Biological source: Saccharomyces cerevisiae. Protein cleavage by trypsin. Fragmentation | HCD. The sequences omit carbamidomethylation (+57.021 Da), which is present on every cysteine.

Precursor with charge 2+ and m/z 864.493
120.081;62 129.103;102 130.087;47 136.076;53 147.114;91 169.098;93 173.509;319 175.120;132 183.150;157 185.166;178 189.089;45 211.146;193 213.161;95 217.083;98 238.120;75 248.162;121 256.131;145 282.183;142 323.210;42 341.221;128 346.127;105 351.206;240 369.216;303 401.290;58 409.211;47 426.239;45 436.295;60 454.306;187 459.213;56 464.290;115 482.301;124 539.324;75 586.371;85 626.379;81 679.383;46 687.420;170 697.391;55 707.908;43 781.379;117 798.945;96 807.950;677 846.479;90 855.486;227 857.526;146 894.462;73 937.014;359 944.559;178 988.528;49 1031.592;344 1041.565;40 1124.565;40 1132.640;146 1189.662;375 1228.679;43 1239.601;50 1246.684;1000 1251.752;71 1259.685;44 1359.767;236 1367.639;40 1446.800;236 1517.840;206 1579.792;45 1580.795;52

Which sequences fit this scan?
LPASLGGTSSGITGQLIR
ID confidence: 0.99

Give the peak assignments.
PA internal	169.098
y1	175.120
a2	183.150
TS internal	189.089
b2	211.146
PAS-H2O internal	238.120
PAS internal	256.131
b3	282.183
a4	341.221
b4-H2O	351.206
b4	369.216
y3	401.290
PASLG internal	426.239
a5	454.306
b5-H2O	464.290
b5	482.301
b6	539.324
y5	586.371
b8-H2O	679.383
y6	687.420
b8	697.391
y17-H2O++	798.945
y17++	807.950
prec-H2O++	855.486
y8	857.526
y9	944.559
y10	1031.592
b12	1041.565
y11	1132.640
y12	1189.662
y13-H2O	1228.679
y13	1246.684
y14	1359.767
y15	1446.800
y16	1517.840

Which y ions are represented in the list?
y1, y3, y5, y6, y8, y9, y10, y11, y12, y13, y14, y15, y16 and y17.

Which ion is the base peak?
The peak at m/z 1246.684 belongs to y13, i.e. the last 13 residues (GGTSSGITGQLIR), charge 1+.

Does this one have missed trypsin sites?
No.

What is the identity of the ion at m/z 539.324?
The ion b6 accounts for m/z 539.324: the first 6 residues (LPASLG), charge 1+.